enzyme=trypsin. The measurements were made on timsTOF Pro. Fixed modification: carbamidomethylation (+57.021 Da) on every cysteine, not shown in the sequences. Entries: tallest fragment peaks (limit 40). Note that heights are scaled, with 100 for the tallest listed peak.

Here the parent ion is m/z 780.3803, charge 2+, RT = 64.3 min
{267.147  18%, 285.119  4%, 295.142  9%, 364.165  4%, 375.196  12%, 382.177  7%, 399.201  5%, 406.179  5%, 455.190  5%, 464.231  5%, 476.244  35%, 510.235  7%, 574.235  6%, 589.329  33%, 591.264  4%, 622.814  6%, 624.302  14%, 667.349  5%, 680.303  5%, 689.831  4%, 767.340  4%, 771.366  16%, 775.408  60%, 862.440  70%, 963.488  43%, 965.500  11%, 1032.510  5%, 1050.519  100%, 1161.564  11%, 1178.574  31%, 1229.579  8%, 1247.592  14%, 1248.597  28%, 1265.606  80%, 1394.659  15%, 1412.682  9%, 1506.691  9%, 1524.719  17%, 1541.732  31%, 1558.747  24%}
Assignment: FFSQSTSWITAER, very strong
Calculated mass: 1558.7416 Da
Precursor error: +2.8 ppm
Measured neutral mass: 1558.746 Da
Order taken from the database: A11-R13
Ion assignments:
1050.519,y9
1265.606,y11
862.440,y7
775.408,y6
963.488,y8
476.244,y4
589.329,y5
1178.574,y10
1248.597,y11-NH3
267.147,a2
771.366,parent-H2O++
1394.659,y12-H2O
624.302,y11-H2O++
1247.592,y11-H2O
375.196,y3
1161.564,y10-NH3
295.142,b2
1412.682,y12
510.235,b4
382.177,b3
1032.510,y9-H2O
680.303,b6-H2O
364.165,b3-H2O
767.340,b7-H2O